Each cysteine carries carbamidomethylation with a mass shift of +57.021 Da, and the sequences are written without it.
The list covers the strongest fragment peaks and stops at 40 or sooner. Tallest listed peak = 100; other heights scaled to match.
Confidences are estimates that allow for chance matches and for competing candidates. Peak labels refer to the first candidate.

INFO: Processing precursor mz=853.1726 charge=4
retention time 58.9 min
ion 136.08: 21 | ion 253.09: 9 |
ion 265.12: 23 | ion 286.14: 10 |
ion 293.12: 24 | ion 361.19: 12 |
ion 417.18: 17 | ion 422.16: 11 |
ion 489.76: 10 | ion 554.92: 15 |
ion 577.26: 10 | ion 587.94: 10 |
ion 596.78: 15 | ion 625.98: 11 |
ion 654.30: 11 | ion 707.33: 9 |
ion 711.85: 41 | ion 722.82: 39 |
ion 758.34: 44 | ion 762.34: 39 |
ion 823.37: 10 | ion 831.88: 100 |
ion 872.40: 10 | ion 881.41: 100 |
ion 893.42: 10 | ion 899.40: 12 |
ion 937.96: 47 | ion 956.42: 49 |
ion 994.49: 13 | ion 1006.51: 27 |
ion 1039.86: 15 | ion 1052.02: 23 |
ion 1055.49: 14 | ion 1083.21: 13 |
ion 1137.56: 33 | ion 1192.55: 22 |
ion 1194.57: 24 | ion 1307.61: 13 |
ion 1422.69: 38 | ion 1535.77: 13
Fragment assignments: 136.08: Y immonium, 253.09: internal HD, 265.12: a2, 286.14: internal GLD, 293.12: b2, 361.19: y3, 417.18: internal MGLD, 422.16: b3, 554.92: y15(3+), 577.26: y5, 587.94: y16(3+), 596.78: y11(2+), 654.30: y12(2+), 711.85: b12(2+), 722.82: y13(2+), 758.34: y14(2+), 762.34: y7, 823.37: y15-NH3(2+), 831.88: y15(2+), 872.40: y16-H2O(2+), 881.41: y16(2+), 899.40: y8, 937.96: y17(2+), 956.42: y9, 994.49: y18(2+), 1006.51: b8, 1039.86: y28(3+), 1052.02: y19(2+), 1055.49: y10, 1137.56: b9, 1192.55: y11, 1194.57: b10, 1422.69: b12, 1535.77: b13
Suggested sequence: YEELARMLMGLDLLVFAHDHVGHGQSEGER
Confidence: almost certain, 99%
Close rivals: nothing close
PTMs: none
Elemental formula: C148H229N43O46S2
Theoretical neutral mass: 3408.6343 Da
Precursor error: +7.9 ppm
Intensity explained: 93%
Cleavages seen: 20 of 29
Source protein: Monoglyceride lipase (MGLL, Q99685)
Precursor neutral mass: 3408.661 Da

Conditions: Sample: Homo sapiens. For digestion, trypsin was used. Ions fragmented via HCD.